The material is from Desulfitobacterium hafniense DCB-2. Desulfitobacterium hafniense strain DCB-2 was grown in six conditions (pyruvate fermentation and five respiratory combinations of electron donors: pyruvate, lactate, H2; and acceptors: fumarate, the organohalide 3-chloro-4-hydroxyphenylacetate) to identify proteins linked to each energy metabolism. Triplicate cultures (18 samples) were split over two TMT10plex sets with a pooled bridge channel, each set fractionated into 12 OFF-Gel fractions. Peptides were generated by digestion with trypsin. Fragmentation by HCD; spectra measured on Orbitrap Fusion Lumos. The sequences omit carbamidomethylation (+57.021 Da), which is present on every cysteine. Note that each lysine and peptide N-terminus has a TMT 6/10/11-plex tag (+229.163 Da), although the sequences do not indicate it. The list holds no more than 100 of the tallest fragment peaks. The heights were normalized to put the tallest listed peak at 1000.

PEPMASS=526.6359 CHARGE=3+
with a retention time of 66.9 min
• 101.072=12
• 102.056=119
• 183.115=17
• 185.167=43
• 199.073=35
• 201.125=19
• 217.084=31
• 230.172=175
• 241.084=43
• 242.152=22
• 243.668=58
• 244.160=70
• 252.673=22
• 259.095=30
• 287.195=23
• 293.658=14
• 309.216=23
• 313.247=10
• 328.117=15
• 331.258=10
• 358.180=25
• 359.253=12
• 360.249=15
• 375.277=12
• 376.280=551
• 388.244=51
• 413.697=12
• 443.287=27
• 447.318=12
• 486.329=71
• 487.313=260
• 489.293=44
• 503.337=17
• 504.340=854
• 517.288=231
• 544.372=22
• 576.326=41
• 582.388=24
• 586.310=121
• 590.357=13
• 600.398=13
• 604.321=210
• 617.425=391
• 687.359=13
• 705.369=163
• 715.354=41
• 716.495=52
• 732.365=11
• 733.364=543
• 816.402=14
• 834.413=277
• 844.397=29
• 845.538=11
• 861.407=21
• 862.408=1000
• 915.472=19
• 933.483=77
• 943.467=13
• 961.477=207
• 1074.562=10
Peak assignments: 101.072 = Q immonium; 102.056 = E immonium; 199.073 = internal-ES-H2O; 217.084 = internal-ES; 230.172 = tag ion; 241.084 = internal-EE-H2O; 242.152 = internal-IQ; 244.160 = y2-NH3++; 252.673 = y2++; 259.095 = internal-EE; 287.195 = b1; 309.216 = y3++; 359.253 = y1-NH3; 360.249 = a2; 376.280 = y1; 388.244 = b2; 486.329 = y2-H2O; 487.313 = y2-NH3; 489.293 = a3; 504.340 = y2; 517.288 = b3; 576.326 = a4; 586.310 = b4-H2O; 600.398 = y3-NH3; 604.321 = b4; 617.425 = y3; 705.369 = a5; 715.354 = b5-H2O; 716.495 = y4; 733.364 = b5; 834.413 = a6; 844.397 = b6-H2O; 845.538 = y5; 862.408 = b6; 933.483 = a7; 943.467 = b7-H2O; 961.477 = b7; 1074.562 = b8
Matches:
1. GTESEEVIQK [99%]
Modified residues: only the fixed ones; Calculated monoisotopic mass: 1576.8714 Da; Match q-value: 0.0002; Protein: Guanylate kinase (gmk, Q24TX4); Organism: Desulfitobacterium hafniense; Observed mass: 1576.886 Da